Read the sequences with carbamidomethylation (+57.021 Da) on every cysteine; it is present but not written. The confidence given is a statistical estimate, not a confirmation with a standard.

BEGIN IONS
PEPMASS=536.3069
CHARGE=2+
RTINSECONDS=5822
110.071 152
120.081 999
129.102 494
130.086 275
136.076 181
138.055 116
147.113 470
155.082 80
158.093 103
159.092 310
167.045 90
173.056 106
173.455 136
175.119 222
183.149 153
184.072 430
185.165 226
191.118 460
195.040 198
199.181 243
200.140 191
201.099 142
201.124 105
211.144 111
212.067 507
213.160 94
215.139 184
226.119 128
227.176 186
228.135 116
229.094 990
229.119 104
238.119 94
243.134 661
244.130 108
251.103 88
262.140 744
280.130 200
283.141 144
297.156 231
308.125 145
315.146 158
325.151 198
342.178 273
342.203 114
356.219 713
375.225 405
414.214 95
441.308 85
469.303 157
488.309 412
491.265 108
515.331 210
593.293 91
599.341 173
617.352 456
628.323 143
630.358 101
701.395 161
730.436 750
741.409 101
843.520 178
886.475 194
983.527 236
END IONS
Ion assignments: 147.113 [y1], 262.140 [y2], 375.225 [y3], 488.309 [y4], 617.352 [y5], 730.436 [y6], 843.520 [y7], 229.094 [b2], 342.178 [b3], 129.102 [y1-H2O], 130.086 [y1-NH3], 244.130 [y2-H2O], 599.341 [y5-H2O], 212.067 [b2-NH3], 325.151 [b3-NH3], 201.099 [a2], 342.203 [internal LID], 356.219 [internal ILE], 469.303 [internal ILEL]
Best hit: NNILELIDK
Est. probability: 99%
Mods: none
Chemical formula: C47H82N12O16
Share of listed intensity explained: 47%
Bond coverage: 7 of 8
Species: Fusobacterium nucleatum

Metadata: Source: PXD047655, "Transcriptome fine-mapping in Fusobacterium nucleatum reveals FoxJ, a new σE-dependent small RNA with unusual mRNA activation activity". Organism(s): Fusobacterium nucleatum subsp. nucleatum ATCC 23726. Recorded for this sample: strain: ATCC 23726; material: cells; genome: NZ_CP028109.1. Protease used: trypsin. Acquired on Orbitrap Fusion with HCD.